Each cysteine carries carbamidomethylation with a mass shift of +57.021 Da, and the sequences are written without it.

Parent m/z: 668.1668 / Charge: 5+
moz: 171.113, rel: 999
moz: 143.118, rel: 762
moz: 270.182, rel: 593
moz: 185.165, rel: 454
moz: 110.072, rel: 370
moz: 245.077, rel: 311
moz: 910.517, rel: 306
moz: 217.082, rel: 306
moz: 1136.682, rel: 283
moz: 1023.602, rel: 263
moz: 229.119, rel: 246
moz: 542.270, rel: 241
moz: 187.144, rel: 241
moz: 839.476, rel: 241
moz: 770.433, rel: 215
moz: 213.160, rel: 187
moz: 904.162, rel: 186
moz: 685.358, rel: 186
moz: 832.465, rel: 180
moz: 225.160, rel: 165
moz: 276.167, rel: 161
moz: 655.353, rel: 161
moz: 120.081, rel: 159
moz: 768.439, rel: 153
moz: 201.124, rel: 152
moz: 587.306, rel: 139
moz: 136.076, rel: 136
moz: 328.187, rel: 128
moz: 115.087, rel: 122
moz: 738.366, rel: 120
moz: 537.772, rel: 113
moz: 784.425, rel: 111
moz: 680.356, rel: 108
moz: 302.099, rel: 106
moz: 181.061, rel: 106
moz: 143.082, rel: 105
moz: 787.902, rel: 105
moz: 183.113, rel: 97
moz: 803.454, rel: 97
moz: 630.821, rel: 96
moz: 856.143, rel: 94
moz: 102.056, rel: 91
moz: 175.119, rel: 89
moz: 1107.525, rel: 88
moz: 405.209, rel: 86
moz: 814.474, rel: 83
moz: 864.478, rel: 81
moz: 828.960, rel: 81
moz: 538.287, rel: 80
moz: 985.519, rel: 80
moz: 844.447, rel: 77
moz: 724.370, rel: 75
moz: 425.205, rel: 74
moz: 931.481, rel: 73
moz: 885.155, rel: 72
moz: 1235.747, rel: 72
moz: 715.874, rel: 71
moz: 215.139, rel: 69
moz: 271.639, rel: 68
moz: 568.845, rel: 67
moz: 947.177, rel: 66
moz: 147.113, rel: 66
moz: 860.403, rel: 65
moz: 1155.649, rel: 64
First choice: AVVLDEGSASVAELRPDSPAHVLLAALLHETR (99%)
Calculated monoisotopic mass: 3335.7838 Da
Precursor mass error: +4.2 ppm
Backbone bonds with an ion: 22 of 31
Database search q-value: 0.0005
Stretches of unproven order: A1-V2, A12-D17, S18-H21
Assignments: 102.056 = imm E; 110.072 = imm H; 143.118 = a2; 171.113 = b2; 175.119 = y1; 185.165 = int VL-CO; 201.124 = int LD-CO; 213.160 = int VL; 217.082 = int DE-CO; 229.119 = int LD; 245.077 = int DE; 270.182 = b3; 271.639 = y4^2; 276.167 = y2; 302.099 = int DEG; 328.187 = int VLD; 405.209 = y3; 542.270 = y4; 568.845 = y10^2; 655.353 = y5; 768.439 = y6; 770.433 = y21^3; 803.454 = y22^3; 814.474 = y15^2; 832.465 = y23^3; 839.476 = y7; 856.143 = y24^3; 885.155 = y25^3; 904.162 = y26^3; 910.517 = y8; 947.177 = y27^3; 985.519 = y28^3; 1023.602 = y9; 1136.682 = y10; 1235.747 = y11
Likely also present: AAEQAHLWAELVFLYDK (3+), giving 143.082 = b2; 147.113 = y1; 425.205 = y3; 538.287 = y4; 685.358 = y5; 784.425 = y6; 1107.525 = b10

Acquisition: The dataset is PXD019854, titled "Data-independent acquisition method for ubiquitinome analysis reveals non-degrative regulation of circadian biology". The sample derives from Homo sapiens. Sample conditions: strain: U2OS; material: cells; treatment: MG132 (proteasome inhibitor); dose: 10 µM; time: 4 h; medium: DMEM with 10% fetal bovine serum; extract: diGly (K-ε-GG) antibody enrichment; fraction: pool P2. Proteolytic enzyme: trypsin. Mass spectrometer: Q Exactive. Fragmentation method: HCD.